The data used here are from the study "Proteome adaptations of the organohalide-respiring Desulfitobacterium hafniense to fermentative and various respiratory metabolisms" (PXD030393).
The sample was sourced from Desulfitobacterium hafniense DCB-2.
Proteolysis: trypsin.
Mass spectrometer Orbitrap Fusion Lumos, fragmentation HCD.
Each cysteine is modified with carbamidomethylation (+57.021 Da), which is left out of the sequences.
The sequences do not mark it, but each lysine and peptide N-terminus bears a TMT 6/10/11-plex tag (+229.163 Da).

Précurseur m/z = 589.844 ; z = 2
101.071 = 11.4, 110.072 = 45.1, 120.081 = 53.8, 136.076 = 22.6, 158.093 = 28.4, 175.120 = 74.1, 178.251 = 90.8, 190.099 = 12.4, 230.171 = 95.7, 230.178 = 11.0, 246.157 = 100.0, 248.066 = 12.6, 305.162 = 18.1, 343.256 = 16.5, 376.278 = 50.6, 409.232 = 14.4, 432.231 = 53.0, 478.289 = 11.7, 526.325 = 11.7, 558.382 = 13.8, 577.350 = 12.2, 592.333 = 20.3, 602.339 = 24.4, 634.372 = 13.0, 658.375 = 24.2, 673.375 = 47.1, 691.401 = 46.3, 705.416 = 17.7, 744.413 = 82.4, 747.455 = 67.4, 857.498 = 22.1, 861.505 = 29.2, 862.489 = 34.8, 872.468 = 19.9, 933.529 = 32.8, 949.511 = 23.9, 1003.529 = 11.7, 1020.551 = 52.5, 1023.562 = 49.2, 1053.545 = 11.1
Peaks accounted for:
120.081 → immonium F
158.093 → y1-NH3
175.120 → y1
230.171 → whole tag
305.162 → y2-NH3
432.231 → b2
577.350 → y5
602.339 → b4
634.372 → y6
673.375 → b5
744.413 → b6
747.455 → y7
857.498 → b7
862.489 → y8
Candidate peptides: {"SDLGAALFR": "very strong"}
Modified residues: only the fixed ones
Elemental formula: C50[13C]4H88N13[15N]O15
Cleavages seen: 8 of 8
Protein: Uncharacterized protein (Dhaf_1570, B8FP95)
Residues: 107-115
Protein's organism: Desulfitobacterium hafniense
Precursor neutral mass: 1177.673 Da